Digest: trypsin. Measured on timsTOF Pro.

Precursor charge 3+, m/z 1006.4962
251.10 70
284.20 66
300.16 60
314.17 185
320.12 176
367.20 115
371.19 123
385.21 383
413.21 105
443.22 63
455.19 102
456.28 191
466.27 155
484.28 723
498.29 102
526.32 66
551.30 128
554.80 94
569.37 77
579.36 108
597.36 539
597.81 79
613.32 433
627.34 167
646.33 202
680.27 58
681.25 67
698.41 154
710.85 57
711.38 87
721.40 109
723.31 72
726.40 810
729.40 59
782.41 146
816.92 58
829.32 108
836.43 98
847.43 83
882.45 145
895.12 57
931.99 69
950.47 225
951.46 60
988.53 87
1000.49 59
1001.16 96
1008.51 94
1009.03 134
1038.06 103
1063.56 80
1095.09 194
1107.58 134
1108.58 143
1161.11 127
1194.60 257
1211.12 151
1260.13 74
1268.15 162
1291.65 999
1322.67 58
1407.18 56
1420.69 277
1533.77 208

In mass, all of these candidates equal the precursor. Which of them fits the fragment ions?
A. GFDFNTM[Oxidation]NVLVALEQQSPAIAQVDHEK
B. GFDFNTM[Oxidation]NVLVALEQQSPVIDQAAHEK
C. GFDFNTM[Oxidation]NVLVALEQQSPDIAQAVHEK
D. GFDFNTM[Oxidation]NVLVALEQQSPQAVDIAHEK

Best fit: C
Matched b and y ions by option: 13 for A, 13 for B, 15 for C and 13 for D.

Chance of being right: 0.99
Ions assigned: 413.21 is y3 | 711.38 is y6 | 782.41 is y7 | 1107.58 is y10 | 1194.60 is y11 | 597.81 is y11++ | 1322.67 is y12 | 882.45 is y16++ | 931.99 is y17++ | 988.53 is y18++ | 1038.06 is y19++ | 1095.09 is y20++ | 1407.18 is y25++ | 320.12 is b3 | 829.32 is b7 | 1420.69 is b13-H2O | 1000.49 is p-H2O+++ | 284.20 is int LVA | 300.16 is int DIA | 314.17 is int ALE | 371.19 is int LEQ | 1108.58 is y10 M+1